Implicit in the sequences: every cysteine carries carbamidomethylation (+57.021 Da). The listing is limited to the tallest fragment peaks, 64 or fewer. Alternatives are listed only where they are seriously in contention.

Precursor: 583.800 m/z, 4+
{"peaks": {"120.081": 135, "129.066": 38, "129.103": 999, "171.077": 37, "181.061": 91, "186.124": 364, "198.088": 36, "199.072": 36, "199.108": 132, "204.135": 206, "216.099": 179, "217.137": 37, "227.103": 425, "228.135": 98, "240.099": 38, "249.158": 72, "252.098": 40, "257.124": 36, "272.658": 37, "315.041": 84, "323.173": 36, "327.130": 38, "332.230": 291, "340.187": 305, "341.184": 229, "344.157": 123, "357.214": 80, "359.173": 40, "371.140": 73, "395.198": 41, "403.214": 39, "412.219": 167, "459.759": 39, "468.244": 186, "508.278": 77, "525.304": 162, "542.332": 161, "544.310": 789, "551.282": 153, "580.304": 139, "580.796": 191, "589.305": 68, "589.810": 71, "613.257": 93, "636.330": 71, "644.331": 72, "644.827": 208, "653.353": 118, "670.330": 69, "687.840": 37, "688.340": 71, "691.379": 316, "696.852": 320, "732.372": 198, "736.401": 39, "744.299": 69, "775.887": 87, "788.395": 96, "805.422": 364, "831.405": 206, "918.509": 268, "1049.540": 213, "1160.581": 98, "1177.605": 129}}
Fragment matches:
| m/z | ion |
|---|---|
| 120.081 | F immonium |
| 129.103 | y1-H2O |
| 186.124 | y2-H2O |
| 198.088 | internal SQ-H2O |
| 199.108 | internal TP |
| 204.135 | y2 |
| 216.099 | internal SQ |
| 228.135 | internal LN |
| 257.124 | internal QQ |
| 272.658 | y5++ |
| 332.230 | y3 |
| 341.184 | internal PDK |
| 344.157 | internal SQQ |
| 359.173 | internal MLN |
| 403.214 | y7++ |
| 459.759 | y8++ |
| 544.310 | y5 |
| 551.282 | y15+++ |
| 580.304 | y10-H2O++ |
| 580.796 | y10-NH3++ |
| 589.305 | y10++ |
| 589.810 | y10++ isotope |
| 644.331 | y11-H2O++ |
| 644.827 | y11-NH3++ |
| 687.840 | y12-H2O++ |
| 688.340 | y12-NH3++ |
| 691.379 | y6 |
| 696.852 | y12++ |
| 732.372 | y13++ |
| 775.887 | y14++ |
| 788.395 | y7-NH3 |
| 805.422 | y7 |
| 918.509 | y8 |
| 1049.540 | y9 |
| 1160.581 | y10-NH3 |
| 1177.605 | y10 |
Suggested sequence: PKTPQQTSASQQMLNFPDKGK picked at isotope +1, 75% or PKTPQQ(deam)TSASQQMLNFPDKGK, 5% or PKTPQ(deam)QTSASQQMLNFPDKGK, 5%
Measured neutral mass: 2331.171 Da (M+1 peak)

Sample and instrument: The biological source of the sample is Homo sapiens. For these spectra the fragmentation method was HCD.